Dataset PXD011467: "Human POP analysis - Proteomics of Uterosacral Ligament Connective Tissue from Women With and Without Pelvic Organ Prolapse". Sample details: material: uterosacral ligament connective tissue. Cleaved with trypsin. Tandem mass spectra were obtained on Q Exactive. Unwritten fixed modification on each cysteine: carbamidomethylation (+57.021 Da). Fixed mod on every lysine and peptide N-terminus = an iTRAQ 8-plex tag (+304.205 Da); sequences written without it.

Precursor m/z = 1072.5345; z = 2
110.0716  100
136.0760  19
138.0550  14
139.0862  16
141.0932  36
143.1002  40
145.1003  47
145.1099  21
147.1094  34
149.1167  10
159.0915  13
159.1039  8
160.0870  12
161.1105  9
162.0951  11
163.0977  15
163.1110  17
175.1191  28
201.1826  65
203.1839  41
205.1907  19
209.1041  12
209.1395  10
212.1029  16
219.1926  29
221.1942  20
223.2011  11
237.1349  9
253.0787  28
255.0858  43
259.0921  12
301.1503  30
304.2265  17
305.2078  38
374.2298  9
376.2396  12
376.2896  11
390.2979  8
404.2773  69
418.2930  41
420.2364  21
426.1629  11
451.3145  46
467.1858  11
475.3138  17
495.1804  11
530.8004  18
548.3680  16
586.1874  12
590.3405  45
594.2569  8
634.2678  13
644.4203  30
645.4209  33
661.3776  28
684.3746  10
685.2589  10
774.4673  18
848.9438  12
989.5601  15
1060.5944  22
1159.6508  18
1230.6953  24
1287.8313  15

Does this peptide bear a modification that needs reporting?
Yes, record oxidation on M15.

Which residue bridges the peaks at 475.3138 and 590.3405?
Measured gap 115.0267 versus residue mass 115.0269: a match to aspartate (D).

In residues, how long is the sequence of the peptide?
18 residues long.

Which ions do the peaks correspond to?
{"301.1503": "y3", "404.2773": "b1", "475.3138": "b2", "590.3405": "b3", "661.3776": "b4", "774.4673": "b5", "989.5601": "b7", "1060.5944": "b8", "1159.6508": "b9", "1230.6953": "b10", "684.3746": "b11^2", "848.9438": "b14^2", "376.2896": "a1", "467.1858": "int(HVDD)", "110.0716": "H immonium"}

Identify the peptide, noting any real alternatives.
VADALTNAVAHVDDM(+15.99)PNA [99%]

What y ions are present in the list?
y3.